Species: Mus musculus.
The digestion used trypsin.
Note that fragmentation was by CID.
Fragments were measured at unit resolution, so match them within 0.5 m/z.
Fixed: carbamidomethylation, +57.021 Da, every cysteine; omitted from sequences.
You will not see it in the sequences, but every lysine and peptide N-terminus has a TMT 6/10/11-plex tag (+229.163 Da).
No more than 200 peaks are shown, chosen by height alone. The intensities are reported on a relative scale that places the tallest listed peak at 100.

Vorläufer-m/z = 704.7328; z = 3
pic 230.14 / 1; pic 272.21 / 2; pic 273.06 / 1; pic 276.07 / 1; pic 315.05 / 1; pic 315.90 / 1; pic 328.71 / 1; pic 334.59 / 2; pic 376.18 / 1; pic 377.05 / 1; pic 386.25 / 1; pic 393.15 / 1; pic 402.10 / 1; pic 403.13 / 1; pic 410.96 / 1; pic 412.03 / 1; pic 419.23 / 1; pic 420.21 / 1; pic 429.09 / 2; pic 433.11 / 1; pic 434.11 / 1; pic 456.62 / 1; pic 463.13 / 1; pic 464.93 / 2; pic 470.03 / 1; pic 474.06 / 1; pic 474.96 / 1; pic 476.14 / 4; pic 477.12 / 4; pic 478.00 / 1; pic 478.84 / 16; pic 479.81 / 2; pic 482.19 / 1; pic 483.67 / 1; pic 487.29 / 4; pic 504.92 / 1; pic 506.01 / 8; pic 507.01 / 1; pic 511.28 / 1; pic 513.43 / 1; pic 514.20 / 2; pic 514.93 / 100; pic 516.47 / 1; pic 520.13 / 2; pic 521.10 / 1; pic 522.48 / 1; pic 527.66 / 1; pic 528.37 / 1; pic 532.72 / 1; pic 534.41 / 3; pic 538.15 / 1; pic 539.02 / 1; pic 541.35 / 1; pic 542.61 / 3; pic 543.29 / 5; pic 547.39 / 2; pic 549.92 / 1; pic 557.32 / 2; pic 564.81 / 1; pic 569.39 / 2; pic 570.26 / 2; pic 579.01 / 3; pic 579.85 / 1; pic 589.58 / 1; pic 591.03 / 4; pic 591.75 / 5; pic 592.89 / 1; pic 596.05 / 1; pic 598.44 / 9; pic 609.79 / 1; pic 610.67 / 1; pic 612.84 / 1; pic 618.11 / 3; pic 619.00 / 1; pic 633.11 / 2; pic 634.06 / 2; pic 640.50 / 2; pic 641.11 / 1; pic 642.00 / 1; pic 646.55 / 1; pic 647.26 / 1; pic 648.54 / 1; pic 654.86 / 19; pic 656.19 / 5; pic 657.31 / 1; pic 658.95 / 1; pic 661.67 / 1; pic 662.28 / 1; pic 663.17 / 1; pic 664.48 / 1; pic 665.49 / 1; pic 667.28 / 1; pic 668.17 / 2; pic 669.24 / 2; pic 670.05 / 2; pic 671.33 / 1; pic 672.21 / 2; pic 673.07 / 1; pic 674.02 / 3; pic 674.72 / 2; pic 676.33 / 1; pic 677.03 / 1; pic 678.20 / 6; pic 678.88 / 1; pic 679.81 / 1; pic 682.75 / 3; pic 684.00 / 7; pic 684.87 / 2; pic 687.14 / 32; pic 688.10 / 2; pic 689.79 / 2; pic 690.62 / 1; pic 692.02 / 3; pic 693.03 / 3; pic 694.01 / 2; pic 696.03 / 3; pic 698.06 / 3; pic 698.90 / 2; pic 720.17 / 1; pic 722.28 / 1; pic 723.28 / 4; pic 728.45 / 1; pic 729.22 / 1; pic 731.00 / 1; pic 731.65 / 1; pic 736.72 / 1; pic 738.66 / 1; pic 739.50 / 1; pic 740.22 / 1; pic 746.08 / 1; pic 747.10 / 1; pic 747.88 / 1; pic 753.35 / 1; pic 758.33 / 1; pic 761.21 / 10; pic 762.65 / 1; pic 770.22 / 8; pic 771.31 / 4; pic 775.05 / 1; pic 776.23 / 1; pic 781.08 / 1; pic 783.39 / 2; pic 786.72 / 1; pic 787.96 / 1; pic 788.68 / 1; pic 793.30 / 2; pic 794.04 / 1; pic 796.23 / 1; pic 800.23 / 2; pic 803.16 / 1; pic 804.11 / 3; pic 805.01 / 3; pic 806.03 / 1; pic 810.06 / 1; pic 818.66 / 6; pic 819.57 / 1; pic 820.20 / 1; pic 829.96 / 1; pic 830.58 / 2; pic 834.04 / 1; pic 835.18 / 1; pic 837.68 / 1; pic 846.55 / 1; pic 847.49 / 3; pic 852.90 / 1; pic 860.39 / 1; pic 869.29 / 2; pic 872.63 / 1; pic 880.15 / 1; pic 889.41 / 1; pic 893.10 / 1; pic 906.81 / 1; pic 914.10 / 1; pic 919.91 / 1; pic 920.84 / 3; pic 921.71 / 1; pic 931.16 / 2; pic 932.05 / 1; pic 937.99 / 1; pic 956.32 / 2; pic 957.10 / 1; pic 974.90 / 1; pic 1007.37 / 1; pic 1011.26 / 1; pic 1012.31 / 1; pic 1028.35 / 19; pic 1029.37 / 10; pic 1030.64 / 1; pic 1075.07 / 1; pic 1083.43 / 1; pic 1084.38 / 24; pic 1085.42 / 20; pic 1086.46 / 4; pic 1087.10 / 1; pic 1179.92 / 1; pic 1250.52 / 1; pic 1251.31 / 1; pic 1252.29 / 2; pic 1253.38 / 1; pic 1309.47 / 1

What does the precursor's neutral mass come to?
2111.177 Da = 3 × (m/z − 1.00728).

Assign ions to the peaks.
y4	618.11
y8	1028.35
y8(2+)	514.93
b3	557.32
b4	656.19
b5	770.22
b6(2+)	478.84
b7	1084.38
b7(2+)	542.61
b12(2+)	783.39
y8-17(2+) or y8-18(2+)	506.01
y4 M+1	619.00
b4 M+1	657.31
b5 M+1	771.31
y8 M+1	1029.37
b7 M+1	1085.42

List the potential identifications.
TIIVNWQPPSEANGK (very high)

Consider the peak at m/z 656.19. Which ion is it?
That's b4 at m/z 656.19, in other words the first 4 residues (TIIV), charge 1+.

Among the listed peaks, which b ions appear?
b3, b4, b5, b6, b7 and b12.

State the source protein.
Neogenin (Neo1, P97798), residues 1003 to 1017.

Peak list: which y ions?
y4 and y8.